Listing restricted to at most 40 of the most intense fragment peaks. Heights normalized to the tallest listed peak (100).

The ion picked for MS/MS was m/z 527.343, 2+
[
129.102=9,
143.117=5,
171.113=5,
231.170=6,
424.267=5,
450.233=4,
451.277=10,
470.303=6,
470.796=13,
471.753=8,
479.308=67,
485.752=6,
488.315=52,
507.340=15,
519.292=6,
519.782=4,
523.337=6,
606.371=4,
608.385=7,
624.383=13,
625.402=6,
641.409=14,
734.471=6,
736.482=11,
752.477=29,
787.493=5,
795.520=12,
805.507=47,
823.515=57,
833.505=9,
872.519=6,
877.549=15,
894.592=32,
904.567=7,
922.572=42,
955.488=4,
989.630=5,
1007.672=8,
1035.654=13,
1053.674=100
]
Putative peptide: RPVGLTKAVL (confident, 99%)
Modifications: none
Formula: C48H88N14O12
Calculated mass: 1052.6706 Da
Explained intensity: 42%
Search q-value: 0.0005
Source protein: Period circadian protein homolog 1 (PER1, O15534)
Measured neutral mass: 1052.671 Da
Peak assignments: 231.17: y2; 523.34: b5; 606.37: b6-H2O; 624.38: b6; 734.47: b7-H2O; 752.48: b7; 795.52: a8; 805.51: b8-H2O; 823.52: b8; 904.57: b9-H2O; 1053.67: precursor

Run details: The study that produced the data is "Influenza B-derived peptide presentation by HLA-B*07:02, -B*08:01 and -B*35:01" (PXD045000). Biological source: Homo sapiens. Cryomilled cell lysis, HLA-I immunoaffinity purification with W6/32, acid elution, RP-HPLC fractionation pooled into 9 pools, iRT peptides spiked; DDA LC-MS/MS on Q Exactive Plus. Conditions of this sample: strain: C1R.B*07:02; material: B-lymphoblastoid cells; genotype: transfected with HLA-B*07:02; treatment: uninfected; extract: HLA class I peptides immunopurified with W6/32 antibody; fraction: pool 7. The experiment did not involve protease digestion of the sample.